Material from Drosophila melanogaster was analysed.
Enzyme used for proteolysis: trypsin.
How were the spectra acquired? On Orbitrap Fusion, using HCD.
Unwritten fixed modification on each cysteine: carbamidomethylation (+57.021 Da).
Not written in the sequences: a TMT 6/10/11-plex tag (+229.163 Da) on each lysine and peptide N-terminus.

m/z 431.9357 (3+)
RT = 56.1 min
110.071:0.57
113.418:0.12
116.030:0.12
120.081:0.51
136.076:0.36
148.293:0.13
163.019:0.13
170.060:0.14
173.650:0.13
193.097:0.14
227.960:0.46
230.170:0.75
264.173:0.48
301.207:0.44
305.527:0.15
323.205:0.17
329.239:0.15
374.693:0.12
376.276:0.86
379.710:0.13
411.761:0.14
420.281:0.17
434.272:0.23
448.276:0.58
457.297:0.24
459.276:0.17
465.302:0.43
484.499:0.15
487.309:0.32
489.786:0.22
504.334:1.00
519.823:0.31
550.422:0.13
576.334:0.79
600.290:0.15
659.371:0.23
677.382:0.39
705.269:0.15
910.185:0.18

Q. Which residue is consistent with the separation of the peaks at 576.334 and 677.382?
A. Gap 101.048: threonine (T), residue mass 101.048.

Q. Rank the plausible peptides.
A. {"AFQTIQK": "secure"}

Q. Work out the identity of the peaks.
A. 504.334 y(2), 376.276 y(1), 576.334 b(3), 230.170 tag ion, 448.276 b(2), 120.081 immonium F, 301.207 b(1), 677.382 b(4), 487.309 y(2)-NH3, 659.371 b(4)-H2O, 420.281 a(2)

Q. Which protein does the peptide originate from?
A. Protein clueless (clu, A1ZAB5), residues 385 to 391.

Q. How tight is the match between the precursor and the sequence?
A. The theoretical m/z is 431.9359, which gives an error of -0.4 ppm.

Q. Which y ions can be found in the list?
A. y1 and y2.

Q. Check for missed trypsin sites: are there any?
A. No site was missed.